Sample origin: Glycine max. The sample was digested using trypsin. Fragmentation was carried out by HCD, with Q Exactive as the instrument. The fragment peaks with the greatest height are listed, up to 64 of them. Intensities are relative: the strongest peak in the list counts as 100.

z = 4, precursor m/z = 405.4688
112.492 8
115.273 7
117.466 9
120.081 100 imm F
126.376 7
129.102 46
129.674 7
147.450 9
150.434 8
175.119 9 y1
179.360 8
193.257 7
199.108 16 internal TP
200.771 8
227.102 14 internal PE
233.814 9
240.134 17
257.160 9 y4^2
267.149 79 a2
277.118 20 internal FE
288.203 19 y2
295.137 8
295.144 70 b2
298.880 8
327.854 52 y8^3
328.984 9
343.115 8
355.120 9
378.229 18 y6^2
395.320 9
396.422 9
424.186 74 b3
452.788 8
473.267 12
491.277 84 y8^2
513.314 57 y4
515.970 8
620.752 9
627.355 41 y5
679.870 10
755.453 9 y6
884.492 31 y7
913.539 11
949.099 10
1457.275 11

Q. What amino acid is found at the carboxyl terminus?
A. R (arginine).

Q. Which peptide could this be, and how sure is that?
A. FFEITPEKNPQLR
Assignment confidence: 0.99
Lower-ranked matches: n/a

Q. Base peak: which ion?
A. The ion imm F gives the peak at m/z 120.081; it corresponds to the immonium ion of phenylalanine.

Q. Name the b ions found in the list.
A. b2 and b3.

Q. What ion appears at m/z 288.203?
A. mz=288.203; ion=y2; description=the last 2 residues (LR), charge 1+

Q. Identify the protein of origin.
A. Beta-conglycinin alpha subunit 1 (CG-3, P0DO16), residues 422 to 434 (other genes whose proteins hold it: 11).